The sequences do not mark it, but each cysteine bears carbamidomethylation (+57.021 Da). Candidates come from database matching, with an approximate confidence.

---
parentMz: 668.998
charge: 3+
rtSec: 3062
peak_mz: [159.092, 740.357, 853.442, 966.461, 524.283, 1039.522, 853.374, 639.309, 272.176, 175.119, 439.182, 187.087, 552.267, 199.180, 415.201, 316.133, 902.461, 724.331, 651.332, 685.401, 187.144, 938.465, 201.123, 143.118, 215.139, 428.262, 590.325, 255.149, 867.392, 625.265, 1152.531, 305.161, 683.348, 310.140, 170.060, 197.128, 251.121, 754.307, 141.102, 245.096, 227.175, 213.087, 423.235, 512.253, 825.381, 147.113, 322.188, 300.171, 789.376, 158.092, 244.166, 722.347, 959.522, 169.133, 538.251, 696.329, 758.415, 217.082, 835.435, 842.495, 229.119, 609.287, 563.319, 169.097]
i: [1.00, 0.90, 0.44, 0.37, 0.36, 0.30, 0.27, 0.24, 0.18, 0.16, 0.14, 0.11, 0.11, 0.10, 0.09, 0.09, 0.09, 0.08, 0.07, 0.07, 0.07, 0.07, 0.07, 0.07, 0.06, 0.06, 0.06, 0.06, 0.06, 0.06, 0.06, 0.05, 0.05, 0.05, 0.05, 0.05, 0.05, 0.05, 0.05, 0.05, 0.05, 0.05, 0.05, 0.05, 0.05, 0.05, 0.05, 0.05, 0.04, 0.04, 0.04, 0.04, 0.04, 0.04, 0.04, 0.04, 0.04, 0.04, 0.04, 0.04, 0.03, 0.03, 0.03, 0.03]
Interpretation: VPM[Oxidation]APPDEIWITDTTFR (secure)
Chemical formula: C91H137N21O28S
Calculated monoisotopic mass: 2003.9663 Da
Protein's organism: Acetivibrio thermocellus
Precursor neutral mass: 2003.972 Da
Residues whose order the peaks leave open: V1-P2, M3-A4, P6-D7
Peak labels:
- int(AP-CO), 141.102
- y1-NH3+, 158.092
- imm W, 159.092
- int(AP), 169.097
- a2+, 169.133
- y1+, 175.119
- int(IT-CO), 187.144
- b2+, 197.128
- int(PD), 213.087
- int(IT), 215.139
- int(TD), 217.082
- int(PM[Oxidation]), 245.096
- int(IW-CO), 272.176
- int(IW), 300.171
- y2-NH3+, 305.161
- int(PPD), 310.140
- int(PM[Oxidation]A), 316.133
- y2+, 322.188
- b4+, 415.201
- y3+, 423.235
- int(PPDE), 439.182
- b5+, 512.253
- y4+, 524.283
- int(PPDEI), 552.267
- int(PM[Oxidation]APPD), 625.265
- y5+, 639.309
- y6-H2O+, 722.347
- b7+, 724.331
- y6+, 740.357
- b8-CH4SO+, 789.376
- a8+, 825.381
- y7-H2O+, 835.435
- b8+, 853.374
- y7+, 853.442
- b9-CH4SO+, 902.461
- a9+, 938.465
- b9+, 966.461
- y8+, 1039.522
- b10+, 1152.531

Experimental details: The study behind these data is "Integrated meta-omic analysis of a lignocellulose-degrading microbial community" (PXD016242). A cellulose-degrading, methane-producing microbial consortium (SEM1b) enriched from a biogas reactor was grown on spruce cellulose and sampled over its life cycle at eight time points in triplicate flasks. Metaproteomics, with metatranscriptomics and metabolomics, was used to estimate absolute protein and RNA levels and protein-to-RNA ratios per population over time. The sample: organism: SEM1b microbial consortium (Ruminiclostridium thermocellum, Coprothermobacter proteolyticus, Methanothermobacter thermautotrophicus and others); material: cells from culture; medium: spruce cellulose medium; time: 23 h. Proteins were digested with trypsin. The fragmentation method was HCD, and the measurements were made on Q Exactive.